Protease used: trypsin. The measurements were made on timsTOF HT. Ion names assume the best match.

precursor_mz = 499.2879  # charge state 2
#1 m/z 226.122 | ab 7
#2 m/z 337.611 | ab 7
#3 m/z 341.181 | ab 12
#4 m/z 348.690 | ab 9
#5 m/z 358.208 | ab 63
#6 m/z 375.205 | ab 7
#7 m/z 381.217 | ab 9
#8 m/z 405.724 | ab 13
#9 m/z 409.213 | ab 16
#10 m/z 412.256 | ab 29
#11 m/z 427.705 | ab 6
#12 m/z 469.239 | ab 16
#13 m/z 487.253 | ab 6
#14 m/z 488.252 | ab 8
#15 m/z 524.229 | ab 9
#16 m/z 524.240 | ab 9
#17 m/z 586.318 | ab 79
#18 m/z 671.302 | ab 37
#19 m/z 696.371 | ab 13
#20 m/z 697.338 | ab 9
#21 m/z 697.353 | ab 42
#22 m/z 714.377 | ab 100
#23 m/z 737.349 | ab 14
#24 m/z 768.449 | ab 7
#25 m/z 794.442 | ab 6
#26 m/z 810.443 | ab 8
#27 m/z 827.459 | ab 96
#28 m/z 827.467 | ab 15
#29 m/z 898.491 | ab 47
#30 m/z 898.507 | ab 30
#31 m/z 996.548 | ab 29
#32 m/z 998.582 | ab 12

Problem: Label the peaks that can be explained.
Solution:
714.377  y6
827.459  y7
586.318  y5
358.208  y3
898.491  y8
697.353  y6-NH3
412.256  b4
469.239  y4-H2O
696.371  y6-H2O
405.724  y7-NH3++
341.181  y3-NH3
348.690  y6-H2O++
810.443  y7-NH3
487.253  y4

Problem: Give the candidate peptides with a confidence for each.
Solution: VALQVEPNK
Conf.: confident, 99%

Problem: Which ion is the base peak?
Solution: The m/z 714.377 peak is y6, meaning the last 6 residues (QVEPNK), charge 1+.